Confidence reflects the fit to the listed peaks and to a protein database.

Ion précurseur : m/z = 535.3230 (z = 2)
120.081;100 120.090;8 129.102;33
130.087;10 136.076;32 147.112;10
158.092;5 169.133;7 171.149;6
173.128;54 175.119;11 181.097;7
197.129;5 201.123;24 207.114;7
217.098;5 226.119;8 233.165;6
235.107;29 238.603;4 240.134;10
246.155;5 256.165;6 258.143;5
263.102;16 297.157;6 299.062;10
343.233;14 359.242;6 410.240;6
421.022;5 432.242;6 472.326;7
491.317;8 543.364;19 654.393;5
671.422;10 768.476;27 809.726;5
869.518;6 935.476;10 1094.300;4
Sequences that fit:
1) SLTPQALLAR (99%)
Modified residues: none
Molecular formula: C47H84N14O14
Monoisotopic mass: 1068.6291 Da
Matched intensity: 34%
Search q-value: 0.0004
Order taken from the database: S1-L2
Peak labels:
175.119	y1
246.155	y2
359.242	y3
472.326	y4
543.364	y5
671.422	y6
768.476	y7
869.518	y8
201.123	b2
158.092	y1-NH3
654.393	y6-NH3
173.128	a2
297.157	internal-PQA
410.240	internal-PQAL

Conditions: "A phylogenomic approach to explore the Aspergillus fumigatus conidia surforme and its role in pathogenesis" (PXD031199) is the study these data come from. Sample details: material: conidial surface peptides (trypsin shaving); medium: potato dextrose agar. Proteins were subjected to digestion with trypsin. Note that the instrument was Q Exactive HF.